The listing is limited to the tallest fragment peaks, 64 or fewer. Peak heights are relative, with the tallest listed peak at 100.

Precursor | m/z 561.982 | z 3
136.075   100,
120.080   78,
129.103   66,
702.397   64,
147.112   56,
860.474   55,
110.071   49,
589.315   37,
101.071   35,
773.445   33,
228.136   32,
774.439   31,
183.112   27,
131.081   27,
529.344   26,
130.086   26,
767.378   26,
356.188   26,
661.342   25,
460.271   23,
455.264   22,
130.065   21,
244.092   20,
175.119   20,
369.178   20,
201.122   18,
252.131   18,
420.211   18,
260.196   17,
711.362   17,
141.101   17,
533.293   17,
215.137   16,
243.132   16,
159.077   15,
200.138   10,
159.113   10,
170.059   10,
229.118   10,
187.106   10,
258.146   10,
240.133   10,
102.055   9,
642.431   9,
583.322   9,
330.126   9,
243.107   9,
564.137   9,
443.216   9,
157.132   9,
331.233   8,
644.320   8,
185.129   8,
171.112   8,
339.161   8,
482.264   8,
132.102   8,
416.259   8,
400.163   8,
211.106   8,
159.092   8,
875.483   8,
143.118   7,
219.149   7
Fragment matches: 147.112: y1 +K; 260.196: y2 +L; 331.233: y3 +A; 460.271: y4 +E; 589.315: y5 +E; 702.397: y6 +L; 773.445: y7 +A; 860.474: y8 +S; 228.136: b2 +LN; 356.188: b3 +Q; 455.264: b4 +V; 583.322: b5 +Q; 129.103: y1-H2O; 130.086: y1-NH3; 211.106: b2-NH3; 339.161: b3-NH3; 200.138: a2; 240.133: internal GLS-H2O; 258.146: internal GLS; 330.126: internal EEA; 101.071: Imm-Q; 102.055: Imm-E
Interpretation: LNQVQAGLSALEEALK
Reliability: high
Alternatives: none close
Formula: C73H126N20O25 | Monoisotopic mass: 1682.9203 Da | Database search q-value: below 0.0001 | Measured neutral mass: 1682.924 Da | Stretches of unproven order: L1-N2, A6-L8

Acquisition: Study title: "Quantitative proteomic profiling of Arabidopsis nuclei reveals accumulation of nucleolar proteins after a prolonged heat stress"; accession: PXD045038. The sample originates from Arabidopsis thaliana. The sample: strain: Col-0; material: seedling nuclei; time: 15-day-old seedlings; medium: MS medium with 1% sucrose; extract: nuclear protein extract. Proteins were digested with trypsin. The experiment used Q Exactive Plus as its mass spectrometer.